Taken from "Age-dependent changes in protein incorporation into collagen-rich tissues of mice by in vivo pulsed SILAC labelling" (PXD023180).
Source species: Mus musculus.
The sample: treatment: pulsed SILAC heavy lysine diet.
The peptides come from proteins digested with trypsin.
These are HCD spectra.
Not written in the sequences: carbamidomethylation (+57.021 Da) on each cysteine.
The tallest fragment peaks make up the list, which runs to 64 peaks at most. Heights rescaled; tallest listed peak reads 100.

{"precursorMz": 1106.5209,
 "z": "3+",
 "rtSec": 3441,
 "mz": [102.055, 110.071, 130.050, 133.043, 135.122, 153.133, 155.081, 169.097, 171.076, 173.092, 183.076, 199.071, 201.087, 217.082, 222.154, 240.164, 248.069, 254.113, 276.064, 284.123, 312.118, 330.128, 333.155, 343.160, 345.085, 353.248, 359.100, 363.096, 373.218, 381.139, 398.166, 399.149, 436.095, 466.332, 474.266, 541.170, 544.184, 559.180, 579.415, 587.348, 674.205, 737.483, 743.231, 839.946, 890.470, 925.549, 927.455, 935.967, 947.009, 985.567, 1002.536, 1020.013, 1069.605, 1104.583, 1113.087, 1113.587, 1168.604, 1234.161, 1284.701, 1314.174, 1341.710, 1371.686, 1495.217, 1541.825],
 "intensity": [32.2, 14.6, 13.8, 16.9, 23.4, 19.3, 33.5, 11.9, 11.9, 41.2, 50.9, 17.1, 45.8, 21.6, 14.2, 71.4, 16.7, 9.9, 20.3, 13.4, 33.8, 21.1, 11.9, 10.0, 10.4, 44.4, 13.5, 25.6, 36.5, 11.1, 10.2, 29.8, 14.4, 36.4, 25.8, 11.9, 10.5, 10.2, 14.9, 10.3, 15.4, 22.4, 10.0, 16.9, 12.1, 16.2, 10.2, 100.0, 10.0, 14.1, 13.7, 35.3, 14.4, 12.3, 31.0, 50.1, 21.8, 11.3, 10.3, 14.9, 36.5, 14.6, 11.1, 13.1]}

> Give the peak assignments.
- 153.133: y1 +K(+6.02)
- 240.164: y2 +S
- 353.248: y3 +I
- 466.332: y4 +L
- 579.415: y5 +L
- 737.483: y7 +GT
- 925.549: y9 +GM
- 1069.605: y11 +GS
- 1341.710: y15
- 1541.825: y17 +SL
- 839.946: y18(2+) +H
- 890.470: y19(2+) +T
- 947.009: y20(2+) +L
- 1113.087: y23(2+) +GFQ
- 201.087: b2 +EA
- 330.128: b3 +E
- 135.122: y1-H2O
- 222.154: y2-H2O
- 1002.536: y21-NH3(2+)
- 1168.604: y24-NH3(2+)
- 183.076: b2-H2O
- 312.118: b3-H2O
- 399.149: b4-H2O
- 559.180: b5-H2O
- 674.205: b6-H2O
- 102.055: a1
- 173.092: a2
- 199.071: ES-H2O internal
- 217.082: ES internal
- 248.069: SC internal
- 276.064: CD internal
- 333.155: QGF internal
- 345.085: SCD-H2O internal
- 363.096: SCD internal
- 436.095: CDC internal
- 110.071: immonium H
- 133.043: immonium C(cam)
- 1113.587: y23(2+)+i

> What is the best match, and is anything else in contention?
- EAESCDCLQGFQLTHSLGGGTGSGMGTLLISK(+6.02) [99%]

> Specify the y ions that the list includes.
y1, y2, y3, y4, y5, y7, y9, y11, y15, y17, y18, y19, y20 and y23.

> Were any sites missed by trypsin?
Zero.

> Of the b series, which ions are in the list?
b2 and b3.

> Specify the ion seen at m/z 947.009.
m/z 947.009 is y20(2+): the last 20 residues (LTHSLGGGTGSGMGTLLISK), charge 2+.